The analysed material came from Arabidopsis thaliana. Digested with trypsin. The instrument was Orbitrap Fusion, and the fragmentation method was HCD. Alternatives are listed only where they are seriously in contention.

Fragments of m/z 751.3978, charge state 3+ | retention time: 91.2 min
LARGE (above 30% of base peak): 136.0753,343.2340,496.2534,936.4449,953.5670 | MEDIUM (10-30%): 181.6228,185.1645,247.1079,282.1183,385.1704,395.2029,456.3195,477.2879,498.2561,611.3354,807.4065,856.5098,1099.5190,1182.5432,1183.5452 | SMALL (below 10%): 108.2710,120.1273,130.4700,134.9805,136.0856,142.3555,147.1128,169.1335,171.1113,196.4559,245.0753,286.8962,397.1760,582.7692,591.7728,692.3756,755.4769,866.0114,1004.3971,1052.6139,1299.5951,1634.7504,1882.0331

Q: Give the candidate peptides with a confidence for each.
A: GSHITPVDEYTVPTGEILPVK (very strong, 99%)

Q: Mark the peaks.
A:
| m/z | ion |
|---|---|
| 147.1128 | y1 |
| 343.2340 | y3 |
| 456.3195 | y4 |
| 755.4769 | y7 |
| 856.5098 | y8 |
| 953.5670 | y9 |
| 477.2879 | y9^2 |
| 282.1183 | b3 |
| 395.2029 | b4 |
| 496.2534 | b5 |
| 692.3756 | b7 |
| 807.4065 | b8 |
| 936.4449 | b9 |
| 1099.5190 | b10 |
| 1182.5432 | b11-H2O |
| 591.7728 | b11-H2O^2 |
| 245.0753 | internal-DE |
| 385.1704 | internal-PTGE |
| 498.2561 | internal-PTGEI |
| 136.0753 | imm. Y |
| 1183.5452 | b11-H2O iso1 |

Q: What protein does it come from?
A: (thale cress) hypothetical protein (AT9943_LOCUS11343, A0A7G2EMF1), residues 196 to 216 (other genes whose proteins hold it: 2).